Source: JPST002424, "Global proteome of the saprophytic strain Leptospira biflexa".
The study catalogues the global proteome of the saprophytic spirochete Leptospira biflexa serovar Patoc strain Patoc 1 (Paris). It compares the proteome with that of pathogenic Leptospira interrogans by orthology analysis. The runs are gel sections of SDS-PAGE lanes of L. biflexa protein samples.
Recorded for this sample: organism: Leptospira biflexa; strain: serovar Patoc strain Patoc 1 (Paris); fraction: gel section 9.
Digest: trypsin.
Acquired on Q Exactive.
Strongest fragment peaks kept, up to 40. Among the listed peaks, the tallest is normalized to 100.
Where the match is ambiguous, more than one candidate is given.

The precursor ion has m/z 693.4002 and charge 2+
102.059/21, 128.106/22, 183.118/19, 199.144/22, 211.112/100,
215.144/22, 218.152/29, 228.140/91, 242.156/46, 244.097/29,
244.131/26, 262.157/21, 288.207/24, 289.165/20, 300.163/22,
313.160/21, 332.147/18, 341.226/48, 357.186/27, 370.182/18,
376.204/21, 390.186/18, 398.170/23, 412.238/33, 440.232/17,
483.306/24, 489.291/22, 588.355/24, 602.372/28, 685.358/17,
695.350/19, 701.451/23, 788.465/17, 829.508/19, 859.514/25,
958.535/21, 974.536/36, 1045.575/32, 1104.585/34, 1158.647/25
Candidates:
1) VQLADASIIVSGGR, 0.99
Molecular formula: C59H104N18O20
Calculated mass: 1384.7674 Da
Error: +13.3 ppm
Share of listed intensity explained: 51%
Precursor neutral mass: 1384.786 Da
Residues the ladder does not order: V1-Q2, I9-V10, G12-R14
Matched peaks: 289.165 -> y3+, 376.204 -> y4+, 588.355 -> y6+, 701.451 -> y7+, 788.465 -> y8+, 859.514 -> y9+, 974.536 -> y10+, 1045.575 -> y11+, 1158.647 -> y12+, 228.140 -> b2+, 341.226 -> b3+, 685.358 -> b7+, 211.112 -> b2-NH3+, 242.156 -> int(QL), 244.131 -> int(VSG), 300.163 -> int(LAD)